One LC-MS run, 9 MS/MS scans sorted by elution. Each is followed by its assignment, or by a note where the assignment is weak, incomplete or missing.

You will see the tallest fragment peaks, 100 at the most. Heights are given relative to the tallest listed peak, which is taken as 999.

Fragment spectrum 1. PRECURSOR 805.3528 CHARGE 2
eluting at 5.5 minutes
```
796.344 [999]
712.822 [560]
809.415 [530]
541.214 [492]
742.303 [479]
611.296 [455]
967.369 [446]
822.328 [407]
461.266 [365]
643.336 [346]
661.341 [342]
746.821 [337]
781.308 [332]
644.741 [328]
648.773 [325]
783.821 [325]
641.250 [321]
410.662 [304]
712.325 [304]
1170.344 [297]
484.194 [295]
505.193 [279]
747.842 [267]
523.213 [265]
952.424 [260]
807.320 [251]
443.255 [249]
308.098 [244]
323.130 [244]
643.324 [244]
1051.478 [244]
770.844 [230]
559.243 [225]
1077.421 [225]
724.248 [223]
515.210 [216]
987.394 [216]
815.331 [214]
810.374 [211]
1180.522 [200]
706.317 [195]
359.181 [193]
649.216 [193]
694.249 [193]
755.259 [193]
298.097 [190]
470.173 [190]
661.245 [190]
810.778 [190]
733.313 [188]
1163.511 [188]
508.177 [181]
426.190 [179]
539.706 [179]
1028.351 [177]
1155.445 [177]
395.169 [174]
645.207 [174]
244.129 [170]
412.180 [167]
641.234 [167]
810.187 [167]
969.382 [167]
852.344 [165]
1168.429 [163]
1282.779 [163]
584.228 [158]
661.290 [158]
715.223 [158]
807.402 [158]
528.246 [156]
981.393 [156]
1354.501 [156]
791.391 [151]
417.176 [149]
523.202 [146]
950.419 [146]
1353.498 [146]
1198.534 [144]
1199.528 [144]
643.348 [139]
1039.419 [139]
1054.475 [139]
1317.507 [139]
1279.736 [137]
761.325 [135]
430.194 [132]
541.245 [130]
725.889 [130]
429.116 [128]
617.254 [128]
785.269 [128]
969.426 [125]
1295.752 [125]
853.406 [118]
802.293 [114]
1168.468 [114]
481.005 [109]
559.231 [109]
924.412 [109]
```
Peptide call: no reliable match
Precursor neutral mass: 1608.691 Da

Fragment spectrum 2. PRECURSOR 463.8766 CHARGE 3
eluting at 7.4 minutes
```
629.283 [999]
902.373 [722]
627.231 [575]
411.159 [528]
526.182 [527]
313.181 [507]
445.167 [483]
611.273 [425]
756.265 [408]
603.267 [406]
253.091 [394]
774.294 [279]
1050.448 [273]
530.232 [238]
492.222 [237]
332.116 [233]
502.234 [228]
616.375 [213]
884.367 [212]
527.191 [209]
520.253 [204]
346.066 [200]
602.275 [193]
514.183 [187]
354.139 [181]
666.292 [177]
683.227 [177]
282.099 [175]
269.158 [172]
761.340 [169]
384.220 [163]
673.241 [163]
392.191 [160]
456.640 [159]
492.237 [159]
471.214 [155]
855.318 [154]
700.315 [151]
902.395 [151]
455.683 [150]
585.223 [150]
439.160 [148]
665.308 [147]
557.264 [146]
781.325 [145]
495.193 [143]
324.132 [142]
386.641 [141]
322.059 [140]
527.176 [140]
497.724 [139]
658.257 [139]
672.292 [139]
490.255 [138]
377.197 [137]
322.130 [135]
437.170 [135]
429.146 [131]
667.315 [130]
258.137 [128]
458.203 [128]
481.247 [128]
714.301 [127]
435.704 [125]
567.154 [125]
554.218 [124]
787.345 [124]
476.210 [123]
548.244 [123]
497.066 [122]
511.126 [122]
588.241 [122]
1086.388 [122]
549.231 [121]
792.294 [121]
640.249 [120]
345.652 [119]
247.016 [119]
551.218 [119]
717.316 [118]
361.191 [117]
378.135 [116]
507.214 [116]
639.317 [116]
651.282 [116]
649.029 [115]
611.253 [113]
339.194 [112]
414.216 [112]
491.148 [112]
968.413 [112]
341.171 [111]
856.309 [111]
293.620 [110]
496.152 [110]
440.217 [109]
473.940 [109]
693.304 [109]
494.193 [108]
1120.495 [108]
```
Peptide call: S[Dehydrated]VTAFDSAHDTEK
Confidence: moderate, 65%
Competing matches: SVT[Dehydrated]AFDSAHDTEK (very low, 25%)
Same sequence; the site is what is uncertain.
Precursor neutral mass: 1388.608 Da
Labelled peaks, assuming the first: 258.137: y2-H2O, 377.197: y3, 458.203: precursor-NH3³⁺, 492.237: y4, 507.214: b10²⁺, 602.275: y11-H2O²⁺, 603.267: b6, 611.273: y11²⁺, 629.283: y5, 672.292: b7-H2O, 700.315: y6, 761.340: b8, 787.345: y7, 884.367: y8-H2O, 902.395: y8, 1120.495: y10

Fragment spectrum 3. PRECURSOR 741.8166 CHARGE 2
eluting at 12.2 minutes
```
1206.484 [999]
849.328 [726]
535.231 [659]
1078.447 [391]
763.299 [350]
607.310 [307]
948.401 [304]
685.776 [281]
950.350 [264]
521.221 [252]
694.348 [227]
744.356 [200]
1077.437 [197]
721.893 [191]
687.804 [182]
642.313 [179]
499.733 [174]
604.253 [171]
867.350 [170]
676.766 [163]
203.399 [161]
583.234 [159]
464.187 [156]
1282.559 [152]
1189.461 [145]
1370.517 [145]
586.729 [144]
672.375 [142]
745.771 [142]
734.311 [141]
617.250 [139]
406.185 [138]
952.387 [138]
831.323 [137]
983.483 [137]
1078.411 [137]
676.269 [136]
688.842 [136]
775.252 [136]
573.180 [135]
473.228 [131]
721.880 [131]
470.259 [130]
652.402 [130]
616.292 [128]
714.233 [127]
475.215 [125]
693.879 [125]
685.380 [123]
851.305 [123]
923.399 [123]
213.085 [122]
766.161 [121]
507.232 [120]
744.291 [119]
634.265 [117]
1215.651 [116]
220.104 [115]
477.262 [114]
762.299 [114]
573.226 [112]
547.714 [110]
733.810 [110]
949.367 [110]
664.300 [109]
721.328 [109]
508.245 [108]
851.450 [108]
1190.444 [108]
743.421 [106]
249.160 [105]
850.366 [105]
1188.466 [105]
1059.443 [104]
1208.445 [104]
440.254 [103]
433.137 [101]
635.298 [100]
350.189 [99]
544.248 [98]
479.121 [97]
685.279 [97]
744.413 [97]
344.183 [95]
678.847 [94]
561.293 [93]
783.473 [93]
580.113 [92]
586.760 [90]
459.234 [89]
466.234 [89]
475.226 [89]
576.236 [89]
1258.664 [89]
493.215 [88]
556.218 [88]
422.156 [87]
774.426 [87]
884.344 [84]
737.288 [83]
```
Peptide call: LYEEVSEC[Carbamidomethyl]ENT[Dehydrated]K
Confidence: moderate, 75%
Competing matches: LYEEVSEC[Carbamidomethyl]E[Dehydrated]NTK (very low, 10%)
Same sequence; the site is what is uncertain.
Precursor neutral mass: 1481.619 Da
Labelled peaks, assuming the first: 249.160: a2, 344.183: y3, 406.185: b3, 473.228: y4, 521.221: int YEEV, 535.231: b4, 616.292: b5-H2O, 676.269: y11-H2O²⁺, 676.766: y11-NH3²⁺, 685.279: y11²⁺, 721.328: b6, 744.291: y6-H2O, 762.299: y6, 831.323: y7-H2O, 849.328: y7, 850.366: b7, 948.401: y8, 1059.443: y9-H2O, 1077.437: y9, 1188.466: y10-H2O, 1189.461: y10-NH3, 1206.484: y10

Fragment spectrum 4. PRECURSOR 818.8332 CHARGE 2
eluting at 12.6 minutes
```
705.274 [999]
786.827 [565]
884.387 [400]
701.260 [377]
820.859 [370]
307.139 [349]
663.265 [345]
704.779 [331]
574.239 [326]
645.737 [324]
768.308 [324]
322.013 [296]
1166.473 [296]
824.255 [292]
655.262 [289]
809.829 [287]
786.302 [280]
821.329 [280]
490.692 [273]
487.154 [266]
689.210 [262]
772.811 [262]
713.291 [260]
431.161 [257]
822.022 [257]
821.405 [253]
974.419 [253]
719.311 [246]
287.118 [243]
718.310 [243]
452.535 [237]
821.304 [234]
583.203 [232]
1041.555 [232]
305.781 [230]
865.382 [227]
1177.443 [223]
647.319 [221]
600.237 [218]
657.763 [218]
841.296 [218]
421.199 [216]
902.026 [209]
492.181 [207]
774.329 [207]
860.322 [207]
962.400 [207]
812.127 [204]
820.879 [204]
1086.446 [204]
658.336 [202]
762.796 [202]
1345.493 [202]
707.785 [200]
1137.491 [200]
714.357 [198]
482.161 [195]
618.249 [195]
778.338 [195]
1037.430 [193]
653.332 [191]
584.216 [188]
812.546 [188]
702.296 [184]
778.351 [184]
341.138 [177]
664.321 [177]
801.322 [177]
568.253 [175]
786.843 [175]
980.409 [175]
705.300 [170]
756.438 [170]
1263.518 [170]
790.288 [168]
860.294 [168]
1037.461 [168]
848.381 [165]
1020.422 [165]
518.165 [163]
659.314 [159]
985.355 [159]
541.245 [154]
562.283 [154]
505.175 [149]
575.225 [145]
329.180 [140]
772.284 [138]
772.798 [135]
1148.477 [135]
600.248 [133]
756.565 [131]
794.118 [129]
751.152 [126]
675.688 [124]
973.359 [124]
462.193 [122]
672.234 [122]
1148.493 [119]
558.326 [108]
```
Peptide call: IDT[Dehydrated]C[Carbamidomethyl]QGDSGGPLM[Oxidation]C[Carbamidomethyl]K
Confidence: moderate, 75%
Competing matches: ID[Dehydrated]TC[Carbamidomethyl]QGDSGGPLM[Oxidation]C[Carbamidomethyl]K (very low, 15%)
Same sequence; the site is what is uncertain.
Precursor neutral mass: 1635.652 Da
Labelled peaks, assuming the first: 307.139: y2, 574.239: y11-H2O²⁺, 600.237: b5, 663.265: y12²⁺, 704.779: y13²⁺, 714.357: y7-CH4SO, 772.284: b7, 778.351: y7, 809.829: precursor-H2O²⁺, 865.382: y8, 962.400: y9-H2O, 973.359: b10, 980.409: y9, 1037.430: y10, 1166.473: b12-NH3

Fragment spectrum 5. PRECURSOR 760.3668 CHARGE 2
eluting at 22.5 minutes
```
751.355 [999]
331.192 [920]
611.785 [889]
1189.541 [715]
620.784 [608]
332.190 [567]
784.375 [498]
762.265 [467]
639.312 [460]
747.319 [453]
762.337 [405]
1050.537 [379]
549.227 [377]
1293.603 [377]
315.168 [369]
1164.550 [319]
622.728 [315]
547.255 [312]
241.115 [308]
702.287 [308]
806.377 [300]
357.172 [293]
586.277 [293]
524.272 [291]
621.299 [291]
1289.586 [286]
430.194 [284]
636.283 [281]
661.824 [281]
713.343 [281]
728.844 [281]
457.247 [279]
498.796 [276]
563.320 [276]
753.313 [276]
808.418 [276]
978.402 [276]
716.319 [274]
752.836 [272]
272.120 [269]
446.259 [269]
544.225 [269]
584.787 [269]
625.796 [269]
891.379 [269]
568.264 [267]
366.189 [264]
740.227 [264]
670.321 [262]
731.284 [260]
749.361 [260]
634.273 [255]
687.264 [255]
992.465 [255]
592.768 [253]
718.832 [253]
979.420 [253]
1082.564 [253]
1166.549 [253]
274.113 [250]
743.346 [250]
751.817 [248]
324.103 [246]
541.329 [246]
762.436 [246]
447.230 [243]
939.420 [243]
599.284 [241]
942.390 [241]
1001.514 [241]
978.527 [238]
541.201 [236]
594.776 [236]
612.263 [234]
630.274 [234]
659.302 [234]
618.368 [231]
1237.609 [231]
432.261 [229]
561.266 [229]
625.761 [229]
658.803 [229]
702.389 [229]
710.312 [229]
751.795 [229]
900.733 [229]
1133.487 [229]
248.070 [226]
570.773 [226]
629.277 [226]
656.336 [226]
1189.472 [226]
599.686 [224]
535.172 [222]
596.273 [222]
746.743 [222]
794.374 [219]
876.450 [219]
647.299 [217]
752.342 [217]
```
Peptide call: TKTPISTYSDSYR with an M+1 precursor
Confidence: very low, 25%
Precursor neutral mass: 1518.719 Da (M+1 peak)
Labelled peaks: 331.192: b3, 541.329: b5, 594.776: y10²⁺, 636.283: y11-H2O²⁺, 751.355: precursor-NH3²⁺, 891.379: y7, 978.402: y8, 1164.550: b11-NH3, 1289.586: y11

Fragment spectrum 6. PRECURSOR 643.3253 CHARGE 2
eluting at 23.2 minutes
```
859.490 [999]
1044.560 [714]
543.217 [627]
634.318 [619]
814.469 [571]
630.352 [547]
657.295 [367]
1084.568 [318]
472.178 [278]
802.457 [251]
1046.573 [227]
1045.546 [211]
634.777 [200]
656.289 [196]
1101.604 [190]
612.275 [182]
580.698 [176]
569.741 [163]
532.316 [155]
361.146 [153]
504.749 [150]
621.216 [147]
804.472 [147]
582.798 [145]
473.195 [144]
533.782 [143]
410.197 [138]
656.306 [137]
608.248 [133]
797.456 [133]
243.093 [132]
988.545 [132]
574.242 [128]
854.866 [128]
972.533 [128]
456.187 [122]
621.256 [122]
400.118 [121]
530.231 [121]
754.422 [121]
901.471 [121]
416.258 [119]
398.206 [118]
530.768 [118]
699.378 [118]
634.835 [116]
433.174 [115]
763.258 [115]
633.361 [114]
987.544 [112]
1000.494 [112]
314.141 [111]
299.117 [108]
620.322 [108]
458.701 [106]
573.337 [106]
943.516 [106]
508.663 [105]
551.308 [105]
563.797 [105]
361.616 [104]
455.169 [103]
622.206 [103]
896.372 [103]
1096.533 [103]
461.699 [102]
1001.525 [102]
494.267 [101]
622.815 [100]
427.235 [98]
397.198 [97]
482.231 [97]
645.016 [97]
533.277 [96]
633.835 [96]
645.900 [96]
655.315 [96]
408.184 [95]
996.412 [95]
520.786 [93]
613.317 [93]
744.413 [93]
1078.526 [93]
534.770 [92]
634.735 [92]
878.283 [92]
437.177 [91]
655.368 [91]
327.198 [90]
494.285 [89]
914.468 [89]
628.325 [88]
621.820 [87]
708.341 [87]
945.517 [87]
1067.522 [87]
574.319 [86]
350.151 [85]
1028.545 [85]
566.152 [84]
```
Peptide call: no reliable match
Precursor neutral mass: 1284.636 Da

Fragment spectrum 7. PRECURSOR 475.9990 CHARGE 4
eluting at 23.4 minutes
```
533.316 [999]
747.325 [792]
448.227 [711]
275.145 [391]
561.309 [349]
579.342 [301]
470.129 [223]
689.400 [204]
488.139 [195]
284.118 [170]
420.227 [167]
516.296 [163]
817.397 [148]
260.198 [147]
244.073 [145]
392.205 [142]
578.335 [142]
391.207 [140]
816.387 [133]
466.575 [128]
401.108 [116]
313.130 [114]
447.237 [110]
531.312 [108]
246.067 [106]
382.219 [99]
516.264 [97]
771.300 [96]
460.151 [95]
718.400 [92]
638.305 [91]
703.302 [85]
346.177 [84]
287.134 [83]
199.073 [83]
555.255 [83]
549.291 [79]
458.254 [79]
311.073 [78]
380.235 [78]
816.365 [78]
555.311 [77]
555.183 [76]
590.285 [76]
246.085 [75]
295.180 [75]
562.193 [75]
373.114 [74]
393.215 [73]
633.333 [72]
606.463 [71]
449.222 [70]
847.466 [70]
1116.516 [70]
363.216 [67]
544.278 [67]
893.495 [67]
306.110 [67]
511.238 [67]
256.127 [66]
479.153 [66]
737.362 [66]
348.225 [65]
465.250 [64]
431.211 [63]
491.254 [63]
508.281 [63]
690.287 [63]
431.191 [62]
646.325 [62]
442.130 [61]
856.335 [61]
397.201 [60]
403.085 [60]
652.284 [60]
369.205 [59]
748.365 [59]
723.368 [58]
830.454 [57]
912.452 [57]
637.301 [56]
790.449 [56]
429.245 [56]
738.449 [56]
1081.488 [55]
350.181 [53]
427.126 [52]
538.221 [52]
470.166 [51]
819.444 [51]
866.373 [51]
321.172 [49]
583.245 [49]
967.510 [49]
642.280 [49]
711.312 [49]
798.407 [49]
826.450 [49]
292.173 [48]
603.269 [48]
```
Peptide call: RYAGLKPGELPT[Dehydrated]C[Carbamidomethyl]ESLK
Confidence: very low, 30%
Competing matches: RYAGLKPGELPTC[Carbamidomethyl]ES[Dehydrated]LK (very low, 30%); RYAGLKPGELPTC[Carbamidomethyl]E[Dehydrated]SLK (very low, 20%)
Same sequence; the site is what is uncertain.
Precursor neutral mass: 1899.967 Da
Labelled peaks, assuming the first: 260.198: y2, 292.173: a2, 363.216: a3, 391.207: b3, 448.227: b4, 458.254: y4-H2O, 533.316: a5, 544.278: b5-NH3, 561.309: b5, 689.400: b6, 816.387: y7, 826.450: b8-NH3, 912.452: y8-NH3

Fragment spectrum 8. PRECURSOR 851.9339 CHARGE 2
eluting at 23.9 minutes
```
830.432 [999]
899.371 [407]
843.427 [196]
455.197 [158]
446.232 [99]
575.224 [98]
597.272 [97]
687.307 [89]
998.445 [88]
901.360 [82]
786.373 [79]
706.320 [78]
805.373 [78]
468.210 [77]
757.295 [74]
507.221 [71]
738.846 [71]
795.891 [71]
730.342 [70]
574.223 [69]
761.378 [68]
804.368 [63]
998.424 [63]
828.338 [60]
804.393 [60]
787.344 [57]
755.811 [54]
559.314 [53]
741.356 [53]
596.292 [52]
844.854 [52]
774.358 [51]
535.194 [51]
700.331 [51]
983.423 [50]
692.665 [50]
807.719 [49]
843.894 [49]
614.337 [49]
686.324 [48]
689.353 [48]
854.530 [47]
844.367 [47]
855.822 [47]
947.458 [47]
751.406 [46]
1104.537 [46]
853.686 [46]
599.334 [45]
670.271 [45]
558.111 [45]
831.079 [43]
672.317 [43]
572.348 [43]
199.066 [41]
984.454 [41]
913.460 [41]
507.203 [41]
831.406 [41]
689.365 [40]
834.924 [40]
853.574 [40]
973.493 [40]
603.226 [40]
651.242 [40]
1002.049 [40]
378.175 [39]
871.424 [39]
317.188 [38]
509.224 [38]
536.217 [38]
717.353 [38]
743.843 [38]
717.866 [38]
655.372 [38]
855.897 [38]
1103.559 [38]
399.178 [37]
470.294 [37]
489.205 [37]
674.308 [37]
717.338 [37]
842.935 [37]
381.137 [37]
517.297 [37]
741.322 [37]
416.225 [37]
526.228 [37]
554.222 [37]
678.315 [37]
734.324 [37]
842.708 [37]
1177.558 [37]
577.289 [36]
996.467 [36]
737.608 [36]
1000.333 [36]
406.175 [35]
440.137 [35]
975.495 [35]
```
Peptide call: ILKDEMNK[Carbamyl]EIEAAR
Confidence: very low, 35%
Precursor neutral mass: 1701.853 Da
Labelled peaks: 317.188: y3, 446.232: y4, 470.294: b4, 559.314: y5, 599.334: b5, 730.342: y12-NH3²⁺, 738.846: y12²⁺, 842.935: precursor-H2O²⁺, 843.427: precursor-NH3²⁺, 973.493: y8, 1104.537: y9

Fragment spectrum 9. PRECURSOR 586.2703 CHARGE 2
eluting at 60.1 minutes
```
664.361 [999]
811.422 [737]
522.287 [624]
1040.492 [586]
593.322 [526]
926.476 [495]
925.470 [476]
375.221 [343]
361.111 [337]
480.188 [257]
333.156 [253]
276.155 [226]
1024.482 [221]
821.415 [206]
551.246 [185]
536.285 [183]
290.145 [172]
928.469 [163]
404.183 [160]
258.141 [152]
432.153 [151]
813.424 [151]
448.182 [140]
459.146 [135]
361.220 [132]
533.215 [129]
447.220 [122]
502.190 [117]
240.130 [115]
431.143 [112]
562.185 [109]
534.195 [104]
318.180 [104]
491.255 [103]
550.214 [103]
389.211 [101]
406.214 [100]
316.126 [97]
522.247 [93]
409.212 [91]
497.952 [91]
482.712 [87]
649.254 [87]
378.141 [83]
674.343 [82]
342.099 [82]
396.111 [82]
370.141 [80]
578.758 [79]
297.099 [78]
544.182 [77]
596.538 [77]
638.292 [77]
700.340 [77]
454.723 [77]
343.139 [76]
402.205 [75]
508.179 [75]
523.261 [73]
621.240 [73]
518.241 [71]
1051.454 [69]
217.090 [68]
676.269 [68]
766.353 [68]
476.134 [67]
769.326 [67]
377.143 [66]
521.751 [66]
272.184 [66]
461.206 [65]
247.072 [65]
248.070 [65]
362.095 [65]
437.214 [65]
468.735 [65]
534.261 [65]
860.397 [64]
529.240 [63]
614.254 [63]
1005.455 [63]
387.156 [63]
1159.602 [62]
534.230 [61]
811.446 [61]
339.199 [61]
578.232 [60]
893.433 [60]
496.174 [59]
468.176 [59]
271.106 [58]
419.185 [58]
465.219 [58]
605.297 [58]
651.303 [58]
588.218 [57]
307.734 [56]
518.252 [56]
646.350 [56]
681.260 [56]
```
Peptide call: MDNFAAFVEK
Confidence: very high, 99%
PTMs: none
Bonds covered: 8 of 9
Precursor neutral mass: 1170.526 Da
Specificity: one end was not made by the enzyme
Labelled peaks: 247.072: b2, 258.141: y2-H2O, 276.155: y2, 290.145: int FAA, 318.180: int AFV, 361.111: b3, 375.221: y3, 377.143: int DNF, 389.211: int AAFV, 406.214: y7²⁺, 437.214: int FAAF, 447.220: int AFVE, 454.723: y8-NH3²⁺, 480.188: a4, 508.179: b4, 522.287: y4, 562.185: b5-NH3, 593.322: y5, 646.350: y6-H2O, 664.361: y6, 811.422: y7, 925.470: y8, 926.476: y8 M+1, 1040.492: y9

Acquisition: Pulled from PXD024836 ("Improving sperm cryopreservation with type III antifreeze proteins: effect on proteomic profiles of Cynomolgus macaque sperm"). Sample details: organism: Macaca fascicularis; material: sperm. Cleavage enzyme: trypsin. The mass spectrometer was timsTOF Pro.